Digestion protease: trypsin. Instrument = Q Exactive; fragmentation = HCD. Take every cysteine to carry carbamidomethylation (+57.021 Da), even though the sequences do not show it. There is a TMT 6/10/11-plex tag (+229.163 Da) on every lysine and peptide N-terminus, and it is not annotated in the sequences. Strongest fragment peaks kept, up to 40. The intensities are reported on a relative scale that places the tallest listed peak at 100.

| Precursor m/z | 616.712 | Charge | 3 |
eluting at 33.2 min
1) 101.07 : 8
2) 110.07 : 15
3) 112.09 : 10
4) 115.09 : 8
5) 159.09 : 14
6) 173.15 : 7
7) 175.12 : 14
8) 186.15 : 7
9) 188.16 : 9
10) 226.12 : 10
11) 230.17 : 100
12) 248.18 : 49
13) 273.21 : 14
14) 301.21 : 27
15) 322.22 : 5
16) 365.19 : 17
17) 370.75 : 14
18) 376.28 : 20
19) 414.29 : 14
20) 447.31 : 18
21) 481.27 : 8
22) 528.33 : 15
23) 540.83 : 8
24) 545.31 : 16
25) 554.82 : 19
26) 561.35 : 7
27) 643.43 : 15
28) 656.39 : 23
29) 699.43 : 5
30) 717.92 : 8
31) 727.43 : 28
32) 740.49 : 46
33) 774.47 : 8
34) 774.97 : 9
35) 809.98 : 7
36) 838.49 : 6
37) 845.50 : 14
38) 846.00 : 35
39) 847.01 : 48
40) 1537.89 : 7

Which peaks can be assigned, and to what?
101.07: imm(Q), 112.09: imm(R-NH3), 230.17: whole tag, 273.21: a1, 301.21: b1, 322.22: y4++, 370.75: y5++, 376.28: y1, 414.29: b2, 447.31: y2, 528.33: b3, 554.82: b8++, 561.35: y8++, 643.43: y4, 656.39: b4, 699.43: a5, 717.92: y11++, 727.43: b5, 740.49: y5, 774.47: y12++, 774.97: y12++ iso1

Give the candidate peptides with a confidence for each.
{"ALNQAPQRPPVAK": "99%"}

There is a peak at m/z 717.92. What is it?
m/z 717.92 is y11++: the last 11 residues (NQAPQRPPVAK), charge 2+.

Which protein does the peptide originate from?
Microtubule-associated protein RP/EB family member 1 (MAPRE1, A0A669CPG3), residues 153 to 165.

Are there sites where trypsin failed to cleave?
Zero.